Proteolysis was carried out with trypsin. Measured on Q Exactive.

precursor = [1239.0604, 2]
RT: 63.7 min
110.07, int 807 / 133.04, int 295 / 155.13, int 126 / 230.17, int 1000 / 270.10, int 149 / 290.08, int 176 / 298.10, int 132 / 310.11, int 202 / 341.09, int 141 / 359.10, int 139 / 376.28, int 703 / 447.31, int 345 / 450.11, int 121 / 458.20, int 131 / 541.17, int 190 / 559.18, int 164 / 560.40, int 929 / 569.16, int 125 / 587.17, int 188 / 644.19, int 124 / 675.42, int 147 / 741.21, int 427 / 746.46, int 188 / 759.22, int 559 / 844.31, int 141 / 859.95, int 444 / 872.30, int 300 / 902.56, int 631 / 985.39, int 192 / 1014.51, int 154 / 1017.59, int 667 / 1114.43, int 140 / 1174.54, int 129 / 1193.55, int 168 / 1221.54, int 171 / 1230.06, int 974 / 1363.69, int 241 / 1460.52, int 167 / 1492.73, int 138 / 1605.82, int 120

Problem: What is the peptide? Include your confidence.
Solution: EC[Carbamidomethyl]C[Carbamidomethyl]HGDLLEC[Carbamidomethyl]ADDRADLAK[TMT6plex]
Certainty: near certain

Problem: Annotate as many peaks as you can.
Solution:
cleaved tag: 230.17
precursor-H2O^2: 1230.06
y3: 560.40
H immonium: 110.07
y1: 376.28
y7: 1017.59
y6: 902.56
b6: 759.22
y13^2: 859.95
b6-H2O: 741.21
y2: 447.31
b7: 872.30
C(cam) immonium: 133.04
y10: 1363.69
int(HGD): 310.11
b8: 985.39
y5: 746.46
b4: 587.17
b2: 290.08
b12: 1460.52
a4: 559.18
y16^2: 1014.51
int(C[Carbamidomethyl]H-CO): 270.10
y4: 675.42
a7: 844.31
b9: 1114.43
y11: 1492.73
int(C[Carbamidomethyl]H): 298.10
int(ADDR): 458.20
y18^2: 1174.54
b4-H2O: 569.16
b5: 644.19
b3: 450.11
y12: 1605.82

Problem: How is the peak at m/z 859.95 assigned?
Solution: That's y13^2 at m/z 859.95, in other words the last 13 residues (LLECADDRADLAK), charge 2+.